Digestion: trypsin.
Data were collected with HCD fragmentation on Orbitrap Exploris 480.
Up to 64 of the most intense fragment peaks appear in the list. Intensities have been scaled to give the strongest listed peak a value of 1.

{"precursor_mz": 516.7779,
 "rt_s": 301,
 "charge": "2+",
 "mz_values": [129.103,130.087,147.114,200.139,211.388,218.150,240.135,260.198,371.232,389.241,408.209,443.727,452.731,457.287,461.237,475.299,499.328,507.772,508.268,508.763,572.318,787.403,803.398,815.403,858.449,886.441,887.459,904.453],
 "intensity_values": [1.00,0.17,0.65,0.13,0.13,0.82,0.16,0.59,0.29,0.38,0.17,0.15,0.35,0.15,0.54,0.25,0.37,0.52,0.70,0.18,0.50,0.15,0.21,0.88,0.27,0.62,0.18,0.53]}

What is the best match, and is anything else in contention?
KTARN[+0.9840]GGEAK (98%)

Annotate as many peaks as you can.
y1 (147.114), y2 (218.150), y5 (461.237), y8 (803.398), y9 (904.453), y9^2 (452.731), b4 (457.287), b5 (572.318), b8 (815.403), b8^2 (408.209), b9 (886.441), b9^2 (443.727), y1-H2O (129.103), y1-NH3 (130.087), y2-H2O (200.139), a9 (858.449), precursor-H2O^2 (507.772), precursor-NH3^2 (508.268)

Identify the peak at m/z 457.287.
The ion at m/z 457.287 is b4, corresponding to the first 4 residues (KTAR), charge 1+.

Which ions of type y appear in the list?
y1, y2, y5, y8 and y9.